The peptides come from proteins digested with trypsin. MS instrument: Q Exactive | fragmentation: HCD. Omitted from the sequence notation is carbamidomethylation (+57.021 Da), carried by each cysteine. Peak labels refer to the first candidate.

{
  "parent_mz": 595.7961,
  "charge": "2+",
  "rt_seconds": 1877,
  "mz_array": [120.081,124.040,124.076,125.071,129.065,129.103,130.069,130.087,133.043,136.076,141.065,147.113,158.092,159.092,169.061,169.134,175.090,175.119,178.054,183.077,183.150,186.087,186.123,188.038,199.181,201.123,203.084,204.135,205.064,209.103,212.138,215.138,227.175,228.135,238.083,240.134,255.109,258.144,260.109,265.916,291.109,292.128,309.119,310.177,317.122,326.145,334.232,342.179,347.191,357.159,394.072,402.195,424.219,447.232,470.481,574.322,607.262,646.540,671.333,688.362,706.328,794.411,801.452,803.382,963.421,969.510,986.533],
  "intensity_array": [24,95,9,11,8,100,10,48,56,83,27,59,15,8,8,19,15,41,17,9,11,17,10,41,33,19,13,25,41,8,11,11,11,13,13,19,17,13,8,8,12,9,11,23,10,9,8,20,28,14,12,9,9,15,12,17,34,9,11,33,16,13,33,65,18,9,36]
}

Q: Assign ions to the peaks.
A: [(129.10, "y1-H2O+"), (130.09, "y1-NH3+"), (141.07, "b2-CH4SO+"), (147.11, "y1+"), (205.06, "b2+"), (255.11, "b3-CH4SO+"), (258.14, "y2-H2O+"), (291.11, "a3+"), (326.15, "b4-CH4SO+"), (342.18, "internal-LNN"), (347.19, "y3+"), (574.32, "y5+"), (671.33, "y6-NH3+"), (688.36, "y6+"), (801.45, "y7+"), (969.51, "y9-NH3+"), (986.53, "y9+")]

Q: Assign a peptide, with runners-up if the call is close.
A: GM[Oxidation]NALNNLAEK
Match confidence: very high, 99%

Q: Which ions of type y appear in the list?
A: y1, y3, y5, y6, y7 and y9.

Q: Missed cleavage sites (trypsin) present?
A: No, none.

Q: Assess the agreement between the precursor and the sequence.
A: The calculated m/z comes out at 595.7953, for an error of +1.3 ppm.